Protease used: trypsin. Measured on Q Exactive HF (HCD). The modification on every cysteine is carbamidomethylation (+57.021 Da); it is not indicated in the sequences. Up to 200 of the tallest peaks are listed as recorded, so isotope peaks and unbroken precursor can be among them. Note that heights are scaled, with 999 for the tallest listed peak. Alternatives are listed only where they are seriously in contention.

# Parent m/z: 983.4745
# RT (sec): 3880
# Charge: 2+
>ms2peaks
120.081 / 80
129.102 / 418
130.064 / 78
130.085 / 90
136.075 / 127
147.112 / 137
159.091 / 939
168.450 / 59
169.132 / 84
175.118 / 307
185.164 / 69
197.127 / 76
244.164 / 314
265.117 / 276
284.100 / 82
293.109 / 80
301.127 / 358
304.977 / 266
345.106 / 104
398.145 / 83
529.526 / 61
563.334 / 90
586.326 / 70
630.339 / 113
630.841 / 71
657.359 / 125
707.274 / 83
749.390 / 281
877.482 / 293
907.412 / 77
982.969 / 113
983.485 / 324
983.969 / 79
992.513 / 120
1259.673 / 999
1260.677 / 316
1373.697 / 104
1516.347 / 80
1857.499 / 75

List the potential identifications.
EYWNNPGLDKGEQFLR
Confidence in the match: 0.99
Other possibilities: -

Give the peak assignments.
| m/z | ion |
|---|---|
| 120.081 | imm(F) |
| 136.075 | imm(Y) |
| 159.091 | imm(W) |
| 175.118 | y1 |
| 265.117 | a2 |
| 293.109 | b2 |
| 301.127 | WN internal |
| 563.334 | y4 |
| 630.339 | y11²⁺ |
| 630.841 | y11²⁺ isotope |
| 707.274 | b5 |
| 749.390 | y6 |
| 877.482 | y7 |
| 992.513 | y8 |
| 1259.673 | y11 |
| 1260.677 | y11 isotope |
| 1373.697 | y12 |

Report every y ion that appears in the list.
y1, y4, y6, y7, y8, y11 and y12.